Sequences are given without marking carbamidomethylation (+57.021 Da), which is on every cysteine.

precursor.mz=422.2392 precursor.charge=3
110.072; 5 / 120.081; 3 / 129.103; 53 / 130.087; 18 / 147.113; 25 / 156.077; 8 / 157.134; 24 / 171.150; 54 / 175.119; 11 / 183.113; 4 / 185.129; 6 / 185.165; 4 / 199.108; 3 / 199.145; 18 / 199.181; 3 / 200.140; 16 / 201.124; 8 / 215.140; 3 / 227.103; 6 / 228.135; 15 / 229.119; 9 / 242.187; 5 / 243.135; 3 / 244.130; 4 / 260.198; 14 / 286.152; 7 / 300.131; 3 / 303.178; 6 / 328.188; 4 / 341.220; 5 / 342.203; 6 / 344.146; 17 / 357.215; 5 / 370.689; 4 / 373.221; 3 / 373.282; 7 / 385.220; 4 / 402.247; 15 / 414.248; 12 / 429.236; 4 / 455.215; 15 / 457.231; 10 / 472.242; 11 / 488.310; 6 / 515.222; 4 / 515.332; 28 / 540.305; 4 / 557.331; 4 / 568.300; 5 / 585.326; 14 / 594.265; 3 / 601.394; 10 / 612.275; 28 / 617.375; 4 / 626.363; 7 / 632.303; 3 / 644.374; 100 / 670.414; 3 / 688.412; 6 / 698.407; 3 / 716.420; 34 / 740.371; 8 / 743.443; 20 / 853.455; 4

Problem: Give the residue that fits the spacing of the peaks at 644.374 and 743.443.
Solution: That is a gap of 99.069, so it matches valine (V) (residue mass 99.068).

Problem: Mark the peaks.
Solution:
mz,ion
175.12,y1
286.15,y2-NH3
303.18,y2
328.19,int VVE
341.22,int IVQ
342.20,int VEI
385.22,y3-NH3
402.25,y3
515.33,y4
626.36,y5-H2O
644.37,y5
743.44,y6

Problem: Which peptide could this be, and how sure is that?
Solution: KT(+79.97)IVVEIVQR [secure, 99%]

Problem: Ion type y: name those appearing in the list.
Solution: y1, y2, y3, y4, y5 and y6.